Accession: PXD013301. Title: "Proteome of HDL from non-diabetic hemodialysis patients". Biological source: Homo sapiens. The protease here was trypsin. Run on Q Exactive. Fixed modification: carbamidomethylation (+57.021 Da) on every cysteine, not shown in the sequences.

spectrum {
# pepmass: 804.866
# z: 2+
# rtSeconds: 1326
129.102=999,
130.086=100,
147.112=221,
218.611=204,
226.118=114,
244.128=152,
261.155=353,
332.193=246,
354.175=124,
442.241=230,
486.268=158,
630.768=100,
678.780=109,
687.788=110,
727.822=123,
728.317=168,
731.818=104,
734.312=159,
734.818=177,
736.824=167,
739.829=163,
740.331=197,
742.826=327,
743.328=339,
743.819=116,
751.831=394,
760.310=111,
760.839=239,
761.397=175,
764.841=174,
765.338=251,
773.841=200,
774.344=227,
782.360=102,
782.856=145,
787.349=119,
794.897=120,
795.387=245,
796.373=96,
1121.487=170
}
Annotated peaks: 147.112 y1; 261.155 y2; 332.193 y3; 486.268 b5; 731.818 b14^2; 129.102 y1-H2O; 130.086 y1-NH3; 244.128 y2-NH3; 630.768 b12-NH3^2
Plausible peptides: {"KTGQAPGFSYTDANK with an aluminium ion in place of three protons (+23.958 Da); the site is not settled": "possible, 40%", "none of these": "possible, 60%"}
Precursor neutral mass: 1607.717 Da